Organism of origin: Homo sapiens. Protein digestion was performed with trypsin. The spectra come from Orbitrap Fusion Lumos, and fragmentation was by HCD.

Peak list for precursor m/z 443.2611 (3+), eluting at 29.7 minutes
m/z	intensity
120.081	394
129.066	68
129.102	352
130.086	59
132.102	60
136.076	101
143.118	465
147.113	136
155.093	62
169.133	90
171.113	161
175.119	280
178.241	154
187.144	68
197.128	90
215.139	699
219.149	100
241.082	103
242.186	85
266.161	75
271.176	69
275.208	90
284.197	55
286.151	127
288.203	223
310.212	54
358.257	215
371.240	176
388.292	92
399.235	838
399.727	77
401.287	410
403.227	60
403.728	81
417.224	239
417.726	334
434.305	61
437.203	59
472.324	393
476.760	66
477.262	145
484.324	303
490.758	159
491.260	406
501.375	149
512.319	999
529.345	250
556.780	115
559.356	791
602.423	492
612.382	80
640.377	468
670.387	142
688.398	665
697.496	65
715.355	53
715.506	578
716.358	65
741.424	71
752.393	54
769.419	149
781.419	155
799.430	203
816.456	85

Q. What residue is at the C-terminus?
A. Residue: arginine (R).

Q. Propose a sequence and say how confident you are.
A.
1. RELLQESALIR | 0.99

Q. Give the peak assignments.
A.
175.12	y1
271.18	y2-NH3
286.15	b2
288.20	y2
371.24	a3
399.24	b3
399.73	y7-H2O++
401.29	y3
472.32	y4
484.32	a4
512.32	b4
559.36	y5
612.38	a5
640.38	b5
670.39	y6-H2O
688.40	y6
741.42	a6
752.39	b6-NH3
769.42	b6
799.43	y7-NH3
816.46	y7

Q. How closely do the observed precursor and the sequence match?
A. A theoretical m/z of 443.2613 puts the error at -0.4 ppm.